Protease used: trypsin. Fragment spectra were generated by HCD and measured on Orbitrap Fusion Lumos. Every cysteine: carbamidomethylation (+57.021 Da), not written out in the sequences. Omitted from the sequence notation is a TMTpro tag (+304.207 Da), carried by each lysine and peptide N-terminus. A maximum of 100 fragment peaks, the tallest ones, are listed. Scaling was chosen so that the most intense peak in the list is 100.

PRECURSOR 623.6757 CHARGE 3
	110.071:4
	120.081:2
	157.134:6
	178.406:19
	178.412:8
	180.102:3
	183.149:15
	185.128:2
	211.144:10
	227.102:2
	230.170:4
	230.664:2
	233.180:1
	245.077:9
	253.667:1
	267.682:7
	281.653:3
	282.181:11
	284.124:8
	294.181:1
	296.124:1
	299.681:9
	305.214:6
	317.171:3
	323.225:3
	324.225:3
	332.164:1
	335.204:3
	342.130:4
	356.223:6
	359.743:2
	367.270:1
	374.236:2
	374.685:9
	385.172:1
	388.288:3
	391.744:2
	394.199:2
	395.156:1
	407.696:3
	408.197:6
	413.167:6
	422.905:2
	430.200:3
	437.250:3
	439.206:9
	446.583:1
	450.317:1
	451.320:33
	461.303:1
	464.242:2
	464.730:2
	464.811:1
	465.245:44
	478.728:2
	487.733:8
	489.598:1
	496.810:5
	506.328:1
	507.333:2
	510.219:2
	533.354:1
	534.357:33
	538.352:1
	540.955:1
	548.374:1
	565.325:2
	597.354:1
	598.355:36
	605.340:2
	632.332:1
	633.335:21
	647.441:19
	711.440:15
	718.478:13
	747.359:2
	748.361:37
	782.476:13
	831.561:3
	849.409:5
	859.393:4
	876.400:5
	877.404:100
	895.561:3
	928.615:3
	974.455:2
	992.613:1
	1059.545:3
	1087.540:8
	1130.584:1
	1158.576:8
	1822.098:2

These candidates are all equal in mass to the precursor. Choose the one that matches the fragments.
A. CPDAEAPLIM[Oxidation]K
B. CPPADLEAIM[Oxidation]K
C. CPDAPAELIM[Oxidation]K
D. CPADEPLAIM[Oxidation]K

Option D, CPADEPLAIM[Oxidation]K. Compare the matched b and y ions: 11 for A, 10 for B, 8 for C and 17 for D.

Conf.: 99%
Explained peaks: 157.134 internal-LA-28; 183.149 internal-PL-28; 185.128 internal-LA; 211.144 internal-PL; 227.102 internal-EP; 245.077 internal-DE; 267.682 y2-64^2+; 282.181 internal-PLA; 284.124 internal-PAD; 299.681 y2^2+; 305.214 cleaved tag; 324.225 y3-64^2+; 332.164 internal-AIM[Oxidation]; 342.130 internal-DEP; 356.223 y3^2+; 359.743 y4-64^2+; 391.744 y4^2+; 413.167 internal-PADE; 437.250 a1; 451.320 y1; 464.811 y6-64^2+; 465.245 b1; 496.810 y6^2+; 510.219 internal-PADEP; 534.357 y2-64; 598.355 y2; 605.340 a3; 633.335 b3; 647.441 y3-64; 711.440 y3; 718.478 y4-64; 748.361 b4; 782.476 y4; 831.561 y5-64; 849.409 a5; 859.393 b5-18; 877.404 b5; 895.561 y5; 928.615 y6-64; 974.455 b6; 992.613 y6; 1059.545 a7; 1087.540 b7; 1130.584 a8; 1158.576 b8